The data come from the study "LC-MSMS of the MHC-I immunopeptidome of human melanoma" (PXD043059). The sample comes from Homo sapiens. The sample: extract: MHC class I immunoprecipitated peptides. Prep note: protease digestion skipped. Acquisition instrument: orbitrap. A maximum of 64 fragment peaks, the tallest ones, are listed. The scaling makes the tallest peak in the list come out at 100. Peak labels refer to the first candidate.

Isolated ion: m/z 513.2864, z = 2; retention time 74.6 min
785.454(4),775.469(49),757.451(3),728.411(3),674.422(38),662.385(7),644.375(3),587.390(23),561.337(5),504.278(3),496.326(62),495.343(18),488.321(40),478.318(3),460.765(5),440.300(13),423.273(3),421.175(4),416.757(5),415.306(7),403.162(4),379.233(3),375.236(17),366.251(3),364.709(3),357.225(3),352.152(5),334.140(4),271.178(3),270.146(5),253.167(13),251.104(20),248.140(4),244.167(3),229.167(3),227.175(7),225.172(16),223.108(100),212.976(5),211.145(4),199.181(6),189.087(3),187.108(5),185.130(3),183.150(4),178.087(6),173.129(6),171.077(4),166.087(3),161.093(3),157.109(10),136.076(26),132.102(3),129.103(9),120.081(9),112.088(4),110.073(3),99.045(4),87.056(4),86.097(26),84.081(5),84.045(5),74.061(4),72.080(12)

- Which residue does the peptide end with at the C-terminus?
  Residue: leucine or isoleucine (L/I).

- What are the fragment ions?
  y1 +L 132.102, y3 +SR 375.236, y4 +L 488.321, y5 +V 587.390, y6 +S 674.422, y7 +T 775.469, b2 +SY 251.104, b3 +T 352.152, y2-NH3 271.178, y3-H2O 357.225, y7-H2O 2+ 379.233, y8-H2O 2+ 460.765, b3-H2O 334.140, b4-H2O 421.175, a2 223.108, precursor-H2O 2+ 504.278, internal TS-CO 161.093, internal TS-H2O 171.077, internal SV 187.108, internal TS 189.087, V immonium 72.080, T immonium 74.061, L/I immonium 86.097, R-NH3 immonium 112.088, Y immonium 136.076

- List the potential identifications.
  1. SYTSVLSRL (secure, 99%)

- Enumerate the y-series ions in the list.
  y1, y3, y4, y5, y6 and y7.

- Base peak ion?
  The signal at m/z 223.108 is annotated a2: the first 2 residues (SY), charge 1+, minus CO.

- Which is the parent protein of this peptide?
  Ectopic P granules protein 5 homolog (EPG5, Q9HCE0), residues 383 to 391.